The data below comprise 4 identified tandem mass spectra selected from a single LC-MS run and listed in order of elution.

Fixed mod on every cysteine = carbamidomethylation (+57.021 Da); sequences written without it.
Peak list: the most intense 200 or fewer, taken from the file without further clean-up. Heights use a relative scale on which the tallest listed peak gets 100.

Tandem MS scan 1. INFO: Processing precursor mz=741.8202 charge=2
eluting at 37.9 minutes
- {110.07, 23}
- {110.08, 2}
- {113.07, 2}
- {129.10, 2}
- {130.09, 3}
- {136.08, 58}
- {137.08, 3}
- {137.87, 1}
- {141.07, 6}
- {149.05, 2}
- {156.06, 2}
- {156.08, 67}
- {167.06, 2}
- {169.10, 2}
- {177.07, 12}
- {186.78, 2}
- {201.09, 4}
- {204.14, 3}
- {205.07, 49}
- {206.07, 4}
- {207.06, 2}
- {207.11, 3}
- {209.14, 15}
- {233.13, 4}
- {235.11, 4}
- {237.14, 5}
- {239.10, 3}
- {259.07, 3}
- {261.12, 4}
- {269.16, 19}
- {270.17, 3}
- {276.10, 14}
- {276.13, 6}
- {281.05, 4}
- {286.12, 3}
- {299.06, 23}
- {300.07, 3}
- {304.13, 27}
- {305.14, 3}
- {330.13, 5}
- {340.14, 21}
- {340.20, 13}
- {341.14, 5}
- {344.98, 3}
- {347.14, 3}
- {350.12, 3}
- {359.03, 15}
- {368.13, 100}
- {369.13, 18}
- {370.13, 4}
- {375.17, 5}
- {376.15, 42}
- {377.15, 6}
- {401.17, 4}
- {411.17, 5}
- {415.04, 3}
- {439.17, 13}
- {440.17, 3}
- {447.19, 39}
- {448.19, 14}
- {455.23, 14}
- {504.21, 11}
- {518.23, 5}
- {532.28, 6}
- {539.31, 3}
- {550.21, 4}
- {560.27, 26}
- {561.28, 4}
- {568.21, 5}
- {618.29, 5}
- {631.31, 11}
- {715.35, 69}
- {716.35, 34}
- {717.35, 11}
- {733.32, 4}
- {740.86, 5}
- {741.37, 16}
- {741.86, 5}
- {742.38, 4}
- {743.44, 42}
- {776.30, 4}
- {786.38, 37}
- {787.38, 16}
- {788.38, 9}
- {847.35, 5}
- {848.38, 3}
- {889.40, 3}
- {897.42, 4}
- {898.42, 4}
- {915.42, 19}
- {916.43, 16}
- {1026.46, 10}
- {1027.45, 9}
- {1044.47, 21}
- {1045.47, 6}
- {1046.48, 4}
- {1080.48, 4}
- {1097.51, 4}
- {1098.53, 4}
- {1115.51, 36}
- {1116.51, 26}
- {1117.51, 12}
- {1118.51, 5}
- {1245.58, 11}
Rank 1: M[Oxidation]GYAEEAPYDAIH - very high, 99%
Precursor mass error: +8.5 ppm; Matched intensity: 78%; Taxon: Homo sapiens
Fragment matches: b3 at 368.13 | y6 at 715.35 | y1 at 156.08 | imm(Y) at 136.08 | b2 at 205.07 | internal PYD at 376.15 | internal APYD at 447.19 | y7 at 786.38 | y10 at 1115.51 | y6 13C at 716.35 | b3-CH4SO at 304.13 | y10 13C at 1116.51 | internal PYDAI at 560.27 | imm(H) at 110.07 | a3 at 340.14 | y9 at 1044.47 | y2 at 269.16 | y8 at 915.42 | b3 13C at 369.13 | y8 13C at 916.43 | y7 13C at 787.38 | y4 at 455.23 | internal APYD 13C at 448.19 | y3 at 340.20 | b4 at 439.17 | y10 13C2 at 1117.51 | a2 at 177.07 | y6 13C2 at 717.35 | b5-CH4SO at 504.21 | y9-H2O at 1026.46 | y7 13C2 at 788.38 | b2-CH4SO at 141.07 | internal PYD 13C at 377.15 | y9 13C at 1045.47 | a4 at 411.17 | b5 at 568.21 | a3 13C at 341.14 | internal AEE at 330.13 | b4-CH4SO at 375.17 | y5 at 618.29 | y10 13C3 at 1118.51 | internal AE at 201.09 | internal YA at 235.11 | b5-H2O at 550.21 | b2 13C at 206.07 | y8-H2O at 897.42 | y8-H2O 13C at 898.42 | y9 13C2 at 1046.48 | internal PY at 261.12 | internal PY-CO at 233.13 | internal PYDAI 13C at 561.28 | internal AEEA at 401.17 | y2 13C at 270.17 | b4 13C at 440.17 | b3-H2O at 350.12 | imm(Y) 13C at 137.08 | b3-CH4SO 13C at 305.14 | internal YA-CO at 207.11 | internal AP at 169.10

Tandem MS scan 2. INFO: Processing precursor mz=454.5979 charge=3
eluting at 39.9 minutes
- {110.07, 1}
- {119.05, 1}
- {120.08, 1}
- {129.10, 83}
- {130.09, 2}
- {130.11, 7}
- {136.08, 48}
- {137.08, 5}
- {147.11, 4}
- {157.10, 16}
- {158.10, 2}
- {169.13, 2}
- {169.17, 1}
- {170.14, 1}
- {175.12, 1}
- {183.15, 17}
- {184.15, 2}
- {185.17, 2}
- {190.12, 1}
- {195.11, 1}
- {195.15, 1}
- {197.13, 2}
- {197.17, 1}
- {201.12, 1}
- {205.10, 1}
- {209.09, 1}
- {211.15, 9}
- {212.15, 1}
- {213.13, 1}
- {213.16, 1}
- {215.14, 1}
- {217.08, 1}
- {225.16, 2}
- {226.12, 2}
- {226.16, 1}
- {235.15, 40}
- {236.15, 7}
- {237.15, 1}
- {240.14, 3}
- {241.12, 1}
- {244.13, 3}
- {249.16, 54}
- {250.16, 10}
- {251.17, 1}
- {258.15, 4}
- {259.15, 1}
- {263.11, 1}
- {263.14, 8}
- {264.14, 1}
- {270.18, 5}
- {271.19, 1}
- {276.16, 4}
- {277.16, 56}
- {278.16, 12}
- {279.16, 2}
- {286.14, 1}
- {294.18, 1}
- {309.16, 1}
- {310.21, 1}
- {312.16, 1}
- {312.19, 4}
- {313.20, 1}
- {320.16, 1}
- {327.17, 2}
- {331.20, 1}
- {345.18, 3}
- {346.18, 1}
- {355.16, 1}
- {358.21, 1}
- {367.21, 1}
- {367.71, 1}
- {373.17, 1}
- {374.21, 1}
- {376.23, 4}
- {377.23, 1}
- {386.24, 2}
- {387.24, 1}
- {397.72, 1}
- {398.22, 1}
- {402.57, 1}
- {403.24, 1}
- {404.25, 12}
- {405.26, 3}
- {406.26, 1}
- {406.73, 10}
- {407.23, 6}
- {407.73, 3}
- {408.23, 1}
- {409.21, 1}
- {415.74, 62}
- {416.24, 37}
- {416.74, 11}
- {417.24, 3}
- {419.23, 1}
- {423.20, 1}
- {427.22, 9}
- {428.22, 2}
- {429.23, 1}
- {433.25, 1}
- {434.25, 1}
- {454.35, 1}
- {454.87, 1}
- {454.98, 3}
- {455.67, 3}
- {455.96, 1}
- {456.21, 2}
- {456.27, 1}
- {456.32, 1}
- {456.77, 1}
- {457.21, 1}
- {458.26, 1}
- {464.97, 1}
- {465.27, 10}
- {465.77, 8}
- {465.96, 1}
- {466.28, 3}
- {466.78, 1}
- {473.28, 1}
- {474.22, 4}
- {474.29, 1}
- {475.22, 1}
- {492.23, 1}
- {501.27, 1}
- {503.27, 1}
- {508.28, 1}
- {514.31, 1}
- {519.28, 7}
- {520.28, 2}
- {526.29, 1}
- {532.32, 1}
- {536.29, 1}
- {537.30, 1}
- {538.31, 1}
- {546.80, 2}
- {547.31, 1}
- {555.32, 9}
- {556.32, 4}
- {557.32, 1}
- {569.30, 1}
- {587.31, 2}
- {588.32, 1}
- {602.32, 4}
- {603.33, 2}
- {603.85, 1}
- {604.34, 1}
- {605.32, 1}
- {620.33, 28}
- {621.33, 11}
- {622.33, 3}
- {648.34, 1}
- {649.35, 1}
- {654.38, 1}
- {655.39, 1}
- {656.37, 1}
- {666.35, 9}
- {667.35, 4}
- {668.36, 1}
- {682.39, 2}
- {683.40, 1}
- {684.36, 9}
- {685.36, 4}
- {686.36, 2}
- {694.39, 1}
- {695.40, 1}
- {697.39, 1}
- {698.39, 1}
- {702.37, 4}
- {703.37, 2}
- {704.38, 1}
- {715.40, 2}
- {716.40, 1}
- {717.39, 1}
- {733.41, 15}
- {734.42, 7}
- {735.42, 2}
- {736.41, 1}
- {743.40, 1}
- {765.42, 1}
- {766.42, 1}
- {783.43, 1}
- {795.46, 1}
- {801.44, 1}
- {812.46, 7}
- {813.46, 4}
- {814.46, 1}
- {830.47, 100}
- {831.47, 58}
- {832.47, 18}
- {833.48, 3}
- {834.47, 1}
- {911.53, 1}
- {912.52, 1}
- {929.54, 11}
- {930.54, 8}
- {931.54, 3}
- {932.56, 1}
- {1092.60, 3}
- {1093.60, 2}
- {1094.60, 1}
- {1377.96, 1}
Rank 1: GVIYVPLTDKEK - very high, 99%
Precursor mass error: +8.5 ppm; Matched intensity: 92%; Taxon: Homo sapiens
Fragment matches: y7 at 830.47 | a2 at 129.10 | y7(2+) at 415.74 | y7 13C at 831.47 | internal IY at 277.16 | internal IY-CO at 249.16 | imm(Y) at 136.08 | internal YV-CO at 235.15 | y7(2+) 13C at 416.24 | y5 at 620.33 | y7 13C2 at 832.47 | internal PL-CO at 183.15 | b2 at 157.10 | y6 at 733.41 | y3 at 404.25 | internal IY 13C at 278.16 | y8 at 929.54 | y5 13C at 621.33 | y7(2+) 13C2 at 416.74 | internal IY-CO 13C at 250.16 | y7-H2O(2+) at 406.73 | y8(2+) at 465.27 | internal PL at 211.15 | internal PLTDK at 555.32 | internal PLTDKE at 684.36 | internal PLTD at 427.22 | y8(2+) 13C at 465.77 | internal YV at 263.14 | y8 13C at 930.54 | y7-H2O at 812.46 | y6 13C at 734.42 | y4 at 519.28 | internal YV-CO 13C at 236.15 | a2 13C at 130.11 | y7-H2O(2+) 13C at 407.23 | b3 at 270.18 | imm(Y) 13C at 137.08 | internal TDKE at 474.22 | internal VIY at 376.23 | y2 at 276.16 | y2-H2O at 258.15 | y1 at 147.11 | y7-H2O 13C at 813.46 | internal PLTDKE 13C at 685.36 | y5-H2O at 602.32 | internal PLTDK 13C at 556.32 | internal PLT at 312.19 | internal TDK at 345.18 | y7 13C3 at 833.48 | y7-H2O(2+) 13C2 at 407.73 | y8 13C2 at 931.54 | y3 13C at 405.26 | y8(2+) 13C2 at 466.28 | y5 13C2 at 622.33 | y9 at 1092.60 | y7(2+) 13C3 at 417.24 | internal DK at 244.13 | internal PLTD 13C at 428.22 | internal VP at 197.13 | internal VI-CO at 185.17 | y9 13C at 1093.60 | y6-H2O at 715.40 | y9(2+) at 546.80 | y1-NH3 at 130.09 | internal VP-CO at 169.13 | internal PL-CO 13C at 184.15 | b2 13C at 158.10 | y3-H2O at 386.24 | y6 13C2 at 735.42 | y4 13C at 520.28 | internal TDK-H2O at 327.17 | internal PLTDKE 13C2 at 686.36 | internal IY 13C2 at 279.16 | internal YV 13C at 264.14 | y7-H2O 13C2 at 814.46 | y9(2+) 13C at 547.31 | internal DKE at 373.17 | internal PL 13C at 212.15 | y6-H2O 13C at 716.40 | internal VIY 13C at 377.23 | internal LTDK at 458.26 | internal TDKE 13C at 475.22 | b5 at 532.32 | b4 at 433.25 | internal DKE-H2O at 355.16 | internal PLT 13C at 313.20 | y9 13C2 at 1094.60 | y4-H2O at 501.27 | y8-H2O at 911.53 | internal VI at 213.16 | internal LT at 215.14 | b3 13C at 271.19 | y8-H2O(2+) 13C at 456.77 | internal IY-CO 13C2 at 251.17 | y8-H2O(2+) at 456.27 | b5-H2O at 514.31 | internal PLT-H2O at 294.18 | internal YV-CO 13C2 at 237.15 | y8(2+) 13C3 at 466.78 | internal VPL at 310.21 | internal IYVP at 473.28 | y10(3+) at 402.57 | internal TDK 13C at 346.18 | internal PLTD 13C2 at 429.23 | y6(2+) at 367.21 | y6-H2O(2+) at 358.21 | y3 13C2 at 406.26 | b4 13C at 434.25 | internal IYVP 13C at 474.29 | internal TD at 217.08 | y6(2+) 13C at 367.71 | y2-H2O 13C at 259.15 | y7-H2O(2+) 13C3 at 408.23 | internal VP-CO 13C at 170.14

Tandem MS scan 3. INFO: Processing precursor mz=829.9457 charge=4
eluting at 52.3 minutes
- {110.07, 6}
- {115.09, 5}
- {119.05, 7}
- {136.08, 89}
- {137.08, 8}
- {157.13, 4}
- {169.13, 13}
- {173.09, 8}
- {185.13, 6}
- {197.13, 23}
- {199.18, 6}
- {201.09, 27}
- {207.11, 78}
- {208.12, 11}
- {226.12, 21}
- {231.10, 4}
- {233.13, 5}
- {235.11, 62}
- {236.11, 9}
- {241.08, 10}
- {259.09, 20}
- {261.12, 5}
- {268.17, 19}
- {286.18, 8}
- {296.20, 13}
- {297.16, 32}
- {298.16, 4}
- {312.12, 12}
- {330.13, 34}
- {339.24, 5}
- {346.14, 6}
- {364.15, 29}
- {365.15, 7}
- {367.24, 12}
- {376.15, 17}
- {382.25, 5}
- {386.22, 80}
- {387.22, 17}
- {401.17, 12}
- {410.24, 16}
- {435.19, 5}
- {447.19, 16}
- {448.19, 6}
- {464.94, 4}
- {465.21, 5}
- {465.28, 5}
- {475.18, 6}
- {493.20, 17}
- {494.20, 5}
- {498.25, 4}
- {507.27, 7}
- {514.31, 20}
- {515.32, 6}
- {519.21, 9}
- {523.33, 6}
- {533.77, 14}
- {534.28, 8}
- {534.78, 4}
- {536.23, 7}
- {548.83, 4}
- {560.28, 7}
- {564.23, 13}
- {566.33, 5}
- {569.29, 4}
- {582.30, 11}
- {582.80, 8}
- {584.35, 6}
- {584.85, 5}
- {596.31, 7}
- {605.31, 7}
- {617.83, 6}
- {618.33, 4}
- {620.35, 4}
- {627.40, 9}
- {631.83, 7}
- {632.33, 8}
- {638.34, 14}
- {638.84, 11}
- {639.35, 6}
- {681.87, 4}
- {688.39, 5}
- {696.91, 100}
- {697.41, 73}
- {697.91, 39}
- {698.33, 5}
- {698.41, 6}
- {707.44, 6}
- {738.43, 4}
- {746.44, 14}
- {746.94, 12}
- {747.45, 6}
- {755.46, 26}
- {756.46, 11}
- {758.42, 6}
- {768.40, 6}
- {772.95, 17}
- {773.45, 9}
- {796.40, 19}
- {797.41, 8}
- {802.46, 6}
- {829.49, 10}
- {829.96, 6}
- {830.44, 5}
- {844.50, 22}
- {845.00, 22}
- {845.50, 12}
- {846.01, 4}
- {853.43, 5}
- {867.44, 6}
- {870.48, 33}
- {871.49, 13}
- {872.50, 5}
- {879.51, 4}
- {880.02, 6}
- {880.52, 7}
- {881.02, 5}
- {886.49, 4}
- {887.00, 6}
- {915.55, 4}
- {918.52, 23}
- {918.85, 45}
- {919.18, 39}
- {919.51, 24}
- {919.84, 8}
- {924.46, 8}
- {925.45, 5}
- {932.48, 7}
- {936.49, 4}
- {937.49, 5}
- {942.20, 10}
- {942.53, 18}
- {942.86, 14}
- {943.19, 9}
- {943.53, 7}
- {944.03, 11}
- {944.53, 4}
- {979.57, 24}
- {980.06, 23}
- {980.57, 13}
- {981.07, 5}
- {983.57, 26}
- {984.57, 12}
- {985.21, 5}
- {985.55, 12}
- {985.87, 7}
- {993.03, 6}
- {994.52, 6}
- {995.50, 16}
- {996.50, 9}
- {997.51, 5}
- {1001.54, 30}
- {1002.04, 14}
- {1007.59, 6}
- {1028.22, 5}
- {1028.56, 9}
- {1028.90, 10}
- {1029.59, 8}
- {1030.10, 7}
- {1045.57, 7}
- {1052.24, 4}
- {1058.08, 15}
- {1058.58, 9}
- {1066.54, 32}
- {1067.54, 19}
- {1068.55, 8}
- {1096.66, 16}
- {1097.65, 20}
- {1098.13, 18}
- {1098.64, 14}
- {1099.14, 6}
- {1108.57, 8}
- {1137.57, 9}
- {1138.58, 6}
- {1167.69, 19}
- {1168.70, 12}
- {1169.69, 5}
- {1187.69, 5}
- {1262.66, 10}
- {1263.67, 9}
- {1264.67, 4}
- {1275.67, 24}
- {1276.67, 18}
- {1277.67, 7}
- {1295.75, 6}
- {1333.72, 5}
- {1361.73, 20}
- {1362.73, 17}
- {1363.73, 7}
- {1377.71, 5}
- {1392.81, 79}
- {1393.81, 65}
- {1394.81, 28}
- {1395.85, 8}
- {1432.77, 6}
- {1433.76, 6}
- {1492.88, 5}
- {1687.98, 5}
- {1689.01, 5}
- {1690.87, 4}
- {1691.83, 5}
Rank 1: YAEEAPYDAIHVGAAAPVVPQALIDQLKPGGR - very high, 99%
Precursor mass error: +8.6 ppm; Matched intensity: 65%; Taxon: Homo sapiens
Fragment matches: y13(2+) at 696.91 | imm(Y) at 136.08 | y4 at 386.22 | y13 at 1392.81 | a2 at 207.11 | y13 13C at 1393.81 | b2 at 235.11 | y27(3+) 13C at 918.85 | y27(3+) 13C2 at 919.18 | internal AEE at 330.13 | y8 at 870.48 | b21-H2O(2+) at 1066.54 | internal PQA at 297.16 | b3 at 364.15 | y13 13C2 at 1394.81 | internal AE at 201.09 | y9 at 983.57 | y7 at 755.46 | y27(3+) 13C3 at 919.51 | y20(2+) at 979.57 | internal PV at 197.13 | y27(3+) at 918.52 | y20(2+) 13C at 980.06 | y16(2+) 13C at 845.00 | y16(2+) at 844.50 | internal PQ at 226.12 | y10 13C at 1097.65 | internal EE at 259.09 | y5 at 514.31 | internal APV at 268.17 | y11 at 1167.69 | y28(3+) 13C at 942.53 | y4 13C at 387.22 | b4 at 493.20 | internal PYD at 376.15 | internal APYD at 447.19 | y10 at 1096.66 | internal PQAL at 410.24 | y14(2+) at 746.44 | y28(3+) 13C2 at 942.86 | y10 13C2 at 1098.64 | y8 13C at 871.49 | internal PVV at 296.20 | internal PV-CO at 169.13 | b5 at 564.23 | y9 13C at 984.57 | y16(2+) 13C2 at 845.50 | y14(2+) 13C at 746.94 | internal APVV at 367.24 | internal AEE-H2O at 312.12 | internal AEEA at 401.17 | y11 13C at 1168.70 | y7 13C at 756.46 | a2 13C at 208.12 | internal EE-H2O at 241.08 | y28(3+) at 942.20 | y6 at 627.40 | y28(3+) 13C3 at 943.19 | b2 13C at 236.11 | internal AE-CO at 173.09 | imm(Y) 13C at 137.08 | b3 13C at 365.15 | y17(2+) 13C at 880.52 | a5 at 536.23 | internal PYDAI at 560.28 | internal AI at 185.13 | y5 13C at 515.32 | internal PQALI at 523.33 | b3-H2O at 346.14 | y11(2+) at 584.35 | b4-H2O at 475.18 | y17(2+) at 880.02 | internal APYD 13C at 448.19 | imm(H) at 110.07 | y12 at 1295.75 | y8 13C2 at 872.50 | internal PY at 261.12 | y13(3+) 13C at 465.28 | y17(2+) 13C2 at 881.02 | internal PY-CO at 233.13 | y30(3+) at 1028.22 | b4 13C at 494.20 | y16 at 1687.98 | internal LKP at 339.24 | y11(2+) 13C at 584.85 | y13-NH3(2+) at 688.39 | y29(3+) at 985.21 | internal PQA 13C at 298.16 | internal EE-CO at 231.10 | y16(2+) 13C3 at 846.01 | y13(3+) at 464.94 | y10(2+) at 548.83 | y7-NH3 at 738.43 | internal AI-CO at 157.13

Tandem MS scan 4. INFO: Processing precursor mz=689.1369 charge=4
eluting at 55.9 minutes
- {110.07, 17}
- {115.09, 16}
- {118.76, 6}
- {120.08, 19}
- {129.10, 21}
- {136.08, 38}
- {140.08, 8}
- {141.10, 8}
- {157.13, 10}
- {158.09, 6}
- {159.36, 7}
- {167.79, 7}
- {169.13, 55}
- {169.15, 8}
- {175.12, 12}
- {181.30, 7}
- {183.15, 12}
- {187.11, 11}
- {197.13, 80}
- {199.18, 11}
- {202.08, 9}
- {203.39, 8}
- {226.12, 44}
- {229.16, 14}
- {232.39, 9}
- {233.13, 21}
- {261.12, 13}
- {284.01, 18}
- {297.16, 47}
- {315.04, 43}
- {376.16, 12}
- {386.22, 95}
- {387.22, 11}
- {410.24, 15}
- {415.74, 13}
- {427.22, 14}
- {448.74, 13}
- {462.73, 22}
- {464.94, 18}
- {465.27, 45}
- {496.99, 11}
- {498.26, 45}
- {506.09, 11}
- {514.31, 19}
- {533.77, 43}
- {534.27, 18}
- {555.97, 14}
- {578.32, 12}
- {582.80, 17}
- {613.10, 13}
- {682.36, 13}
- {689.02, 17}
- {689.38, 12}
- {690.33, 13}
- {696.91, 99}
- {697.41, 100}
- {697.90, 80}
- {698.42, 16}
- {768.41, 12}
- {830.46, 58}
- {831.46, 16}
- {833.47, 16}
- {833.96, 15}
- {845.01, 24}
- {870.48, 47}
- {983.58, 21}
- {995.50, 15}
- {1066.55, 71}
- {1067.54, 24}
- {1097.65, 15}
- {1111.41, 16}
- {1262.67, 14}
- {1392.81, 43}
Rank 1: PYDAIHVGAAAPVVPQALIDQLKPGGR - very high, 99%
Precursor mass error: +5.8 ppm; Matched intensity: 61%; Taxon: Homo sapiens
Fragment matches: y13(2+) 13C at 697.41 | y13(2+) at 696.91 | y4 at 386.22 | internal PV at 197.13 | b11 at 1066.55 | internal PV-CO at 169.13 | internal PQA at 297.16 | y8 at 870.48 | b10(2+) at 498.26 | internal PQ at 226.12 | b11(2+) at 533.77 | y13 at 1392.81 | imm(Y) at 136.08 | b11 13C at 1067.54 | b9(2+) at 462.73 | y9 at 983.58 | a2 at 233.13 | y5 at 514.31 | y13(3+) at 464.94 | b11(2+) 13C at 534.27 | imm(H) at 110.07 | internal PQAL at 410.24 | y22(2+) at 1097.65 | b10 at 995.50 | b13 at 1262.67 | b8(2+) at 427.22 | b2 at 261.12 | y1 at 175.12 | b3 at 376.16 | y4 13C at 387.22 | y1-NH3 at 158.09

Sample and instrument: Sample species: Homo sapiens. Acquired with HCD fragmentation.